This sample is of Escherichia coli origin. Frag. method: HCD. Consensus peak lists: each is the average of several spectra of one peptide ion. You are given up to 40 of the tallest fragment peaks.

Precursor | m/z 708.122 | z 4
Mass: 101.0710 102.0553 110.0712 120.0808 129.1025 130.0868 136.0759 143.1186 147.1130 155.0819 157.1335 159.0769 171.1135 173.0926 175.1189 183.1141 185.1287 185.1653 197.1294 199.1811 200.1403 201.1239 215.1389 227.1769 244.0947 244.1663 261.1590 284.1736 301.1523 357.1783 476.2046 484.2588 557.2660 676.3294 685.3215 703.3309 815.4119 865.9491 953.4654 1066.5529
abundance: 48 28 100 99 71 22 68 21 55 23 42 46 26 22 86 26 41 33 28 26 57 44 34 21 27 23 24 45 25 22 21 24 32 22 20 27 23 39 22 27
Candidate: TGSTEVQVALLTAQINHLQGHFAEHK
Probability correct: 90%
Monoisotopic mass: 2828.4569 Da | Explained intensity: 73% | Bonds covered: 10 of 25 | Species: Escherichia coli
Fragment matches:
147.11: y1 +K
284.17: y2 +H
484.26: y4 +AE
953.47: y8
1066.55: y9 +L
815.41: y14^2
865.95: y15^2 +T
159.08: b2 +TG
476.20: b5 +STE
703.33: b7 +VQ
129.10: y1-H2O
130.09: y1-NH3
557.27: b6-H2O
685.32: b7-H2O
143.12: internal VA-CO
155.08: internal TA-H2O
157.13: internal AL-CO
171.11: internal VA
173.09: internal TA
185.13: internal AL
197.13: internal LT-H2O
199.18: internal LL-CO
215.14: internal LT
227.18: internal LL
301.15: internal TAQ
357.18: internal EVQ
101.07: Imm-Q
102.06: Imm-E
110.07: Imm-H
120.08: Imm-F